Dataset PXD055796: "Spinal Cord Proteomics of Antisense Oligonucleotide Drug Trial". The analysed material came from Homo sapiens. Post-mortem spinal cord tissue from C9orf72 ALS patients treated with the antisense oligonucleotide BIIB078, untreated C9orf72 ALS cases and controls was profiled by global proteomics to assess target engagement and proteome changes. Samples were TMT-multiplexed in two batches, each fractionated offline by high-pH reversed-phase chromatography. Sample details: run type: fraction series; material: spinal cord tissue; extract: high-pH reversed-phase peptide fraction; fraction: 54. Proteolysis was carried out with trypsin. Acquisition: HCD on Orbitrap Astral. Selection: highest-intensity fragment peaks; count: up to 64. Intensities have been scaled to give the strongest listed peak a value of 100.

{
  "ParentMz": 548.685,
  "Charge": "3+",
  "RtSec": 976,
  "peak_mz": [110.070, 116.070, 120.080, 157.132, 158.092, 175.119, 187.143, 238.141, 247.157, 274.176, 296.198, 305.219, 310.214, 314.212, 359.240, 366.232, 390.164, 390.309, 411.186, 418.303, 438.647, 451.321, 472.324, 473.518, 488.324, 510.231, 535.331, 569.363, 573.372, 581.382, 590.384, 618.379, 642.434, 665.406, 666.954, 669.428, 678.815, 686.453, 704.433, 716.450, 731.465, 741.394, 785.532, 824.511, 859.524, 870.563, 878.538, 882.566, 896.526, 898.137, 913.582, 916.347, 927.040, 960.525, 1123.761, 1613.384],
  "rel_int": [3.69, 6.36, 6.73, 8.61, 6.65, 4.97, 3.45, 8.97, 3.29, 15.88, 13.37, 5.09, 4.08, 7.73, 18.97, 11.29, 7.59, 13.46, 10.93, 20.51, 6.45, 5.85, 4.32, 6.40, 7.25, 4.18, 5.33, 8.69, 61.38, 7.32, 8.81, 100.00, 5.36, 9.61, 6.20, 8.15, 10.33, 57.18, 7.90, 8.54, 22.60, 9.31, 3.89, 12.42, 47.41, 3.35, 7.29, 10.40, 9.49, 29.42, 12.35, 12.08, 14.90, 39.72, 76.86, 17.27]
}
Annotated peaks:
ion	m/z
y1+	175.119
y3+	359.240
y4+	472.324
y5+	573.372
y6+	686.453
y7+	785.532
y8+	913.582
b1+	418.303
b3+	618.379
b4+	731.465
b5+	859.524
y1-NH3+	158.092
y6-NH3+	669.428
a1+	390.309
a3+	590.384
Assignment: (+304.21)-LEALQVLTLLAR (very high, 99%)
Calculated monoisotopic mass: 1643.0306 Da
Share of listed intensity explained: 46%
Bonds covered: 9 of 11
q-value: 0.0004
Source protein: HEAT repeat-containing protein 6 (HEATR6, Q6AI08)
Taxon: Homo sapiens